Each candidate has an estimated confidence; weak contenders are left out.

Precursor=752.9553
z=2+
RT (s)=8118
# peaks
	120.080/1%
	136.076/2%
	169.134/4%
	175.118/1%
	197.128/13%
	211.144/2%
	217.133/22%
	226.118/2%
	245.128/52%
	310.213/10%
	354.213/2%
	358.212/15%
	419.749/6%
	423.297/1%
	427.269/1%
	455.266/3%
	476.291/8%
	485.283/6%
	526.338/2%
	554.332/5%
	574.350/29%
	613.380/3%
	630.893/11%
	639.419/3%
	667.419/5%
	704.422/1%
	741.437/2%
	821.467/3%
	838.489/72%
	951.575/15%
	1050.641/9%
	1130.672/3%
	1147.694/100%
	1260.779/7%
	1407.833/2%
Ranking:
* PFLPVLPQKPGGVR, 99%
Intensity explained: 99%; Bonds covered: 10 of 13; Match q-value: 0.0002; Protein match: Succinate dehydrogenase [ubiquinone] cytochrome b small subunit, mitochondrial (SDH4, P37298); Location: 35-48; Organism: Saccharomyces cerevisiae; Neutral mass: 1503.896 Da
Labelled peaks:
m/z 120.080: F immonium
m/z 169.134: internal-PV-CO
m/z 175.118: y1
m/z 197.128: internal-PV
m/z 211.144: internal-LP
m/z 217.133: a2
m/z 226.118: internal-PQ
m/z 245.128: b2
m/z 310.213: internal-LPV
m/z 354.213: internal-PQK
m/z 358.212: b3
m/z 419.749: y8++
m/z 423.297: internal-LPVL
m/z 427.269: a4
m/z 455.266: b4
m/z 476.291: y9++
m/z 485.283: y5
m/z 526.338: a5
m/z 554.332: b5
m/z 574.350: y11++
m/z 613.380: y6
m/z 630.893: y12++
m/z 639.419: a6
m/z 667.419: b6
m/z 704.422: y13++
m/z 741.437: y7
m/z 821.467: y8-NH3
m/z 838.489: y8
m/z 951.575: y9
m/z 1050.641: y10
m/z 1130.672: y11-NH3
m/z 1147.694: y11
m/z 1260.779: y12

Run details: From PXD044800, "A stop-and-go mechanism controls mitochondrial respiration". The sample was prepared from Saccharomyces cerevisiae. Conditions of this sample: material: mitochondria. Proteins were proteolysed with trypsin. Acquisition instrument: Orbitrap Exploris 480.